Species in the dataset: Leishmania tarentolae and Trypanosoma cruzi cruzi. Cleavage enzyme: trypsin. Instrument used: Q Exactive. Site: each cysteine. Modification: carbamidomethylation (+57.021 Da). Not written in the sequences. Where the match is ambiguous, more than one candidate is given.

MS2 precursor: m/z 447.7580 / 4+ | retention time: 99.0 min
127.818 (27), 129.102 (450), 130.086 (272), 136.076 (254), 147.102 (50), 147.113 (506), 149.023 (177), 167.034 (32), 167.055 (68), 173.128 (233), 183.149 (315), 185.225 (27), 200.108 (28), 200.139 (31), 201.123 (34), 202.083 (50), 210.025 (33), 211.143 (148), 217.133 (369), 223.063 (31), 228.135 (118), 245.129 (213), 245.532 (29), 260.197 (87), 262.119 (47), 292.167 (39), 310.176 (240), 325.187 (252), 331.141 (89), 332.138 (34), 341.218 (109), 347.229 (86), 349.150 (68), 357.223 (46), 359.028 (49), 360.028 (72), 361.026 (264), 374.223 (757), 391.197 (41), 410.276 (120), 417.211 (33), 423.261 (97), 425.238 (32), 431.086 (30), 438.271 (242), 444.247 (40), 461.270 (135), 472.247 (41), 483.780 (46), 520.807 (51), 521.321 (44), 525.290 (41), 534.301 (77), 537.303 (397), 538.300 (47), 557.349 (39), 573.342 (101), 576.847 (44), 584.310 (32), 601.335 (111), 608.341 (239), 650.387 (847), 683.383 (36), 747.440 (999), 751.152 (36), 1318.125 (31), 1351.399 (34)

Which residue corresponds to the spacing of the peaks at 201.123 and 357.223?
With a residue mass of 156.101, arginine (R) matches the gap of 156.100.

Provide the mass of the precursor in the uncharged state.
It is 1787.003 Da, since (m/z − 1.00728) × 4 gives that value.

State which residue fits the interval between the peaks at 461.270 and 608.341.
Observed difference: 147.071. Matching residue: phenylalanine (F). Residue mass: 147.068.

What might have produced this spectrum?
SLRPLDRQTIFNSIK
Assignment confidence: 99%
Close rivals: n/a

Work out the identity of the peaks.
ion	m/z
y1-H2O	129.102
y1-NH3	130.086
y1	147.113
a2	173.128
b2	201.123
y2	260.197
y3	347.229
b3	357.223
y4-NH3	444.247
y4	461.270
b8^2	483.780
b9-H2O^2	525.290
b9^2	534.301
y5	608.341
Probably mixed in: FPLNLYK (2+), giving b2 245.129, y2 310.176, y3 423.261, y4 537.303, y5 650.387, y6 747.440